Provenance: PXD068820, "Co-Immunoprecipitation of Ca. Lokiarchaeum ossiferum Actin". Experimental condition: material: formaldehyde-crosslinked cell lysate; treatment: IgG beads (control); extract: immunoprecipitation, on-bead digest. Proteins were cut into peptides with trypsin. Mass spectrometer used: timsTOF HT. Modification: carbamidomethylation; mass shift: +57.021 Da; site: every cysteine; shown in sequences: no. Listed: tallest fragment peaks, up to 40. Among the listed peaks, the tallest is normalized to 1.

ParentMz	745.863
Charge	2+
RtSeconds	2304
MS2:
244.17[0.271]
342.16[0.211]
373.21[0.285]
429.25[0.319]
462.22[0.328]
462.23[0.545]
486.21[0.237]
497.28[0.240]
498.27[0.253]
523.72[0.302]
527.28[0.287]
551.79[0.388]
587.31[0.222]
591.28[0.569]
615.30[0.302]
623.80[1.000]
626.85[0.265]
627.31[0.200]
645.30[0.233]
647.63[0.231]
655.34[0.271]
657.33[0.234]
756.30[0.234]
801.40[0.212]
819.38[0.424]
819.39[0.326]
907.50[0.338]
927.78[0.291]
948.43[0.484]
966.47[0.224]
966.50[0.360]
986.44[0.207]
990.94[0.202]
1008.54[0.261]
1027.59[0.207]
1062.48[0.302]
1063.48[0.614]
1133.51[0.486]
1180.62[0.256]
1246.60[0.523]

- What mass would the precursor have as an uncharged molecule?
  Taking the proton mass 1.00728 off the m/z and then multiplying by 2 gives 1489.711 Da.

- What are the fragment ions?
  y4 at 462.23, y5 +E at 591.28, y7 +DL at 819.38, y8 +E at 948.43, y9 +N at 1062.48, y10 +A at 1133.51, y11 +I at 1246.60, y11^2+ at 623.80, b4 at 429.25, y11-NH3^2+ at 615.30

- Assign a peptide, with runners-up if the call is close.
  LMIANEDLEETGR - high

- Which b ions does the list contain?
  b4.

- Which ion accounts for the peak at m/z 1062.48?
  m/z 1062.48 = y9; the last 9 residues (NEDLEETGR), charge 1+.

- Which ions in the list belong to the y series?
  y4, y5, y7, y8, y9, y10 and y11.

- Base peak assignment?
  m/z: 623.80 | Ion: y11^2+ | Description: the last 11 residues (IANEDLEETGR), charge 2+